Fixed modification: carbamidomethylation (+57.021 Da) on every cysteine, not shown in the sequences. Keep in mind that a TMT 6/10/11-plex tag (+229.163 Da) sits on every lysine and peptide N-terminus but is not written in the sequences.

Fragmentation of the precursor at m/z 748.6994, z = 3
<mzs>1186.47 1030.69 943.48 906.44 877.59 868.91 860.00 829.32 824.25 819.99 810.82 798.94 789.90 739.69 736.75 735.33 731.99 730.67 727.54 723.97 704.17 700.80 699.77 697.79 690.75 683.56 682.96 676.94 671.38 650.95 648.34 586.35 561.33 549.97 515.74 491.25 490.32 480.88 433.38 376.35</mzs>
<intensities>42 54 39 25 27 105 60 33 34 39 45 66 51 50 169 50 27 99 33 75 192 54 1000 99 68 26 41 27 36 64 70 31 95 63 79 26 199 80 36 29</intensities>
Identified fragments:
  376.35 y(1)
  433.38 y(2)
  490.32 y(3)
  561.33 y(4)
  648.34 y(5)
  480.88 y(8)++
  671.38 b(4)
  798.94 b(13)++
  906.44 b(16)++
  1186.47 b(10)-H3PO4
  789.90 b(13)-H2O++
  868.91 b(15)-H2O++
  699.77 y(12)-H2O++ or y(12)-NH3++
  491.25 y(3) isotope
Best match: QIAESANSSS[+79.9663]PQSSAGGK 70%; else QIAESANSS[+79.9663]SPQSSAGGK 20%
The site of the modification is ambiguous.

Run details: Sample origin: Homo sapiens. Enzyme used for proteolysis: trypsin. Mass spectrometer: Orbitrap Fusion Lumos. Fragmentation method: CID. Fragment m/z values are accurate only to about 0.5.